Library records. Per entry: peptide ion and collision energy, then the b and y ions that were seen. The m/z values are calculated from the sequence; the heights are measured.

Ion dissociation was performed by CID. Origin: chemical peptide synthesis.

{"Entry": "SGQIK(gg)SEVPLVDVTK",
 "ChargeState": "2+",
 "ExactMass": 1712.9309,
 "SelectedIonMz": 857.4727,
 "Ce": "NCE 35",
 "masses": [273.119,347.229,386.203,462.256,543.806,561.324,628.341,664.875,674.408,715.373,721.417,733.896,771.461,784.420,785.446,813.957,844.416,870.529,943.484,999.572,1040.537,1086.604,1153.621,1252.690,1328.742,1367.717,1441.826,1466.785,1567.833],
 "heights": [50,40,60,160,30,60,310,130,20,80,220,10,1000,20,30,40,70,190,510,200,10,740,50,160,270,50,30,50,20],
 "annotation": ["b3","y3","b4","y4","y10++","y5","b5","y11++","y6","b6","y12++","b13++","y7","b14++","y13++","y14++","b7","y8","b8","y9","b9","y10","b10","b11","y11","b12","y12","b13","b14"]}

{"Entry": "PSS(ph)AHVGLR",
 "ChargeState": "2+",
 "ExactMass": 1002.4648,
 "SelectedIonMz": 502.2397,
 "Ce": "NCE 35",
 "masses": [175.119,185.092,291.180,345.224,352.090,410.197,415.184,444.293,453.713,560.186,581.352,652.389,659.255,819.387,829.360],
 "heights": [20,10,10,80,20,70,30,590,1000,20,50,40,20,20,10],
 "annotation": ["y1","b2","y5++","y3","b3","y7++","b8++","y4","y8++","b5","y5","y6","b6","y7","b8"]}

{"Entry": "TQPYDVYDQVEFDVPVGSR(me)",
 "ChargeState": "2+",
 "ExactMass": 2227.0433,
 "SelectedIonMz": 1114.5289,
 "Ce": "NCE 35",
 "masses": [333.188,529.309,605.257,628.378,704.325,743.405,867.388,890.473,982.415,999.976,1019.516,1118.584,1209.542,1246.643,1338.585,1361.670,1485.653,1524.733,1600.680,1623.801,1699.749,1738.828,1895.870,1998.944],
 "heights": [20,410,10,150,40,100,30,150,40,1000,230,10,80,70,50,100,30,160,60,30,150,20,10,20],
 "annotation": ["y3","y5","b5","y6","b6","y7","b7","y8","b8","y17++","y9","y10","b10","y11","b11","y12","b12","y13","b13","y14","b14","y15","b16","y17"]}

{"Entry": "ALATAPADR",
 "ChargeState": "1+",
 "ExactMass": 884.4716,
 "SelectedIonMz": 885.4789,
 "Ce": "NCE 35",
 "masses": [290.146,357.213,428.250,458.236,529.273,596.340,630.321,701.358,711.367,814.442],
 "heights": [20,118,157,1000,588,118,255,471,235,196],
 "annotation": ["y2","b4","b5","y4","y5","b7","y6","y7","b8","y8"]}

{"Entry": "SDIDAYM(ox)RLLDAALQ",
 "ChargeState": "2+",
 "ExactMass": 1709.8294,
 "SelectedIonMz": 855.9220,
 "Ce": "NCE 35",
 "masses": [260.160,331.198,402.235,484.711,517.262,597.795,630.346,655.308,690.827,726.345,743.430,754.893,782.887,812.313,899.531,968.414,1046.566,1081.498,1194.582,1209.630,1280.667,1309.609,1380.646,1451.683,1564.768],
 "heights": [110,50,30,20,70,20,40,70,330,1000,10,10,620,20,20,30,20,80,310,20,10,130,250,570,180],
 "annotation": ["y2","y3","y4","b8++","y5","b10++","y6","b11++","b12++","b13++","y7","y13++","b14++","b7","y8","b8","y9","b9","b10","y10","y11","b11","b12","b13","b14"]}

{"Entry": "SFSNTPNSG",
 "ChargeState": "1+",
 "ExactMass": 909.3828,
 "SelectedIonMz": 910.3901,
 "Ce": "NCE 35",
 "masses": [374.167,475.215,537.230,589.258,634.283,676.290,748.326,835.358],
 "heights": [1000,210,320,60,10,300,70,150],
 "annotation": ["y4","y5","b5","y6","b6","y7","b7","b8"]}

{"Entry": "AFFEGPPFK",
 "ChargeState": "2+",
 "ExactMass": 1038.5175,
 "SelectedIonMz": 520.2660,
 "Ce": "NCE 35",
 "masses": [219.113,294.181,366.181,391.234,411.213,484.747,488.287,495.224,649.298,674.351,746.351,821.419,893.419,968.488],
 "heights": [690,290,10,20,70,560,50,20,10,20,520,1000,20,10],
 "annotation": ["b2","y2","b3","y3","y7++","y8++","y4","b4","b6","y6","b7","y7","b8","y8"]}

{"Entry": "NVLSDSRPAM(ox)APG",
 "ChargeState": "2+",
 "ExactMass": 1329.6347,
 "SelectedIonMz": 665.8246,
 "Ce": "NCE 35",
 "masses": [214.119,244.129,327.203,358.181,386.701,391.165,414.235,459.211,462.202,470.746,502.727,529.262,544.264,559.254,579.782,608.803,616.294,628.309,715.356,772.395,802.388,869.448,917.415,940.485,1004.447,1087.520,1117.531,1158.557],
 "heights": [50,110,160,10,60,40,80,10,60,40,30,90,160,1000,430,60,60,970,80,650,110,20,120,110,370,320,320,960],
 "annotation": ["b2","y3","b3","y7++","b7++","y4","b4","y9++","y5","b9++","y10++","b5","b10++","y6","b11++","y12++","b6","b12++","y7","b7","y8","b8","y9","b9","y10","b10","y11","b11"]}

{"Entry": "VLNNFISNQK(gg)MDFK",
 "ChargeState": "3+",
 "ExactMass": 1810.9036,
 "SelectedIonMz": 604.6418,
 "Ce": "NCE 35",
 "masses": [213.160,294.181,327.203,391.697,409.208,441.246,455.726,512.748,540.249,556.264,588.314,612.806,636.838,686.340,701.398,702.359,743.361,759.872,782.387,788.430,800.383,833.406,856.925,902.473,910.445,1024.488,1111.520,1224.604],
 "heights": [100,180,20,10,40,30,20,70,90,250,110,40,40,70,60,30,120,150,50,10,1000,20,140,10,20,10,30,10],
 "annotation": ["b2","y2","b3","y5++","y3","b4","y6++","y7++","y4","y8++","b5","y9++","b10++","y10++","b6","b11++","y11++","b12++","y5","b7","y12++","b13++","y13++","b8","y6","y7","y8","y9"]}

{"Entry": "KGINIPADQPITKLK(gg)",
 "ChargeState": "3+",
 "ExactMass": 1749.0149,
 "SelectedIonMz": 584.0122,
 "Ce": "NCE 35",
 "masses": [261.156,312.197,347.716,374.240,405.229,407.263,413.251,469.259,471.293,502.335,517.785,526.335,528.806,564.325,574.327,603.382,612.851,623.388,624.851,669.393,688.898,694.425,716.466,726.414,745.440,809.452,811.467,813.519,937.510],
 "heights": [70,20,10,50,140,1000,50,160,70,100,140,490,40,40,120,470,150,40,70,20,30,130,150,70,90,160,30,600,490],
 "annotation": ["y1","b6++","b7++","y2","b8++","y6++","b4","b9++","y7++","y3","b10++","b5","y8++","y9++","b11++","y4","y10++","b6","b12++","y11++","b13++","b7","y5","y12++","b14++","b8","y14++","y6","b9"]}

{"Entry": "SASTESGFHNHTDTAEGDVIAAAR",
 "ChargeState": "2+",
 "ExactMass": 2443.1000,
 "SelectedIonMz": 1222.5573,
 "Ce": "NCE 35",
 "masses": [388.230,501.314,594.796,600.383,713.850,715.410,736.805,767.321,770.871,772.431,839.401,901.474,904.380,912.935,922.870,941.446,972.511,984.962,1018.422,1028.946,1049.483,1064.464,1073.559,1099.983,1135.501,1143.523,1155.481,1179.041,1188.585,1256.529,1289.633,1371.556,1426.692,1472.604,1540.735,1543.641,1672.683,1677.794,1729.705,1824.862,1844.732,1881.884,1943.800,1968.916],
 "heights": [50,60,40,570,20,40,20,20,20,360,100,150,280,70,40,110,200,380,260,40,40,30,1000,120,90,230,200,50,270,70,370,490,420,20,370,60,140,190,30,20,200,20,30,20],
 "annotation": ["y4","y5","y12++","y6","y14++","y7","b14++","b8","y15++","y8","y16++","y9","b9","y17++","b18++","y18++","y10","y19++","b10","b20++","y20++","b21++","y11","b22++","b23++","y22++","b11","y23++","y12","b12","y13","b13","y14","b14","y15","b15","b16","y16","b17","y17","b18","y18","b19","y19"]}